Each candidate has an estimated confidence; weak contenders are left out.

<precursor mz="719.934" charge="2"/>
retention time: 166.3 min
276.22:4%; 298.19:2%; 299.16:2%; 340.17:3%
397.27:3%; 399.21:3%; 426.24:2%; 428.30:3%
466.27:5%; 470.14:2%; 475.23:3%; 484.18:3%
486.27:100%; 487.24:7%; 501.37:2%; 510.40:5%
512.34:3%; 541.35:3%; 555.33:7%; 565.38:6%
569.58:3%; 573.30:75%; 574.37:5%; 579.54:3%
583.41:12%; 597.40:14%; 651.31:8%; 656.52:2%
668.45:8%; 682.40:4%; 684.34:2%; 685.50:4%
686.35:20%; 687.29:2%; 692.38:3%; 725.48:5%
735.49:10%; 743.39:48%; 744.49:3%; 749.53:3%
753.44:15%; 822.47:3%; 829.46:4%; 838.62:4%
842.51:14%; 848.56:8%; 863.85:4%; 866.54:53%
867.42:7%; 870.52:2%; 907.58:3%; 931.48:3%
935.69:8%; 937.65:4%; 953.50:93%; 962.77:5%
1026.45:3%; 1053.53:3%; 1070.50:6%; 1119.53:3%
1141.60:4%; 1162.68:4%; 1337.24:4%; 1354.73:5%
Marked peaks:
  276.22 y2
  298.19 b3
  466.27 b5-H2O
  484.18 b5
  486.27 y4
  487.24 y4 isotope
  555.33 y5-H2O
  573.30 y5
  574.37 y5 isotope
  597.40 b6
  668.45 a7 or y6-H2O
  686.35 y6
  687.29 y6 isotope
  735.49 b8-H2O
  743.39 y7
  744.49 y7 isotope
  753.44 b8
  842.51 y8
  848.56 b9-H2O
  866.54 b9
  867.42 b9 isotope
  937.65 y9-H2O
  953.50 b10
  1053.53 y10-NH3
  1070.50 y10
  1141.60 y11
Putative peptide: AIIADLVGLSPLEK [99%]
Chemical formula: C66H115N15O20; Share of listed intensity explained: 79%; Cleavages seen: 9 of 13; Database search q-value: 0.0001

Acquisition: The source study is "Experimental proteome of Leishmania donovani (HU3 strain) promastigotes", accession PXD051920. The biological source of the sample is Leishmania donovani. Deep proteome profiling of Leishmania donovani HU3 promastigotes used for proteogenomic re-annotation of the genome, including new protein-coding genes, N-terminal extensions and post-translational modifications. A single cultured sample was digested by different procedures (S-Trap or in-gel, trypsin or chymotrypsin) and analysed by LC-MS/MS; there are no experimental groups. Experimental condition: strain: HU3; material: promastigote cells; time: mid-logarithmic growth phase; medium: RPMI with 10% fetal bovine serum and hemin. Protease used: trypsin. Analysis was carried out on LTQ Orbitrap Velos. MS2 resolution: low (0.5 m/z tolerance).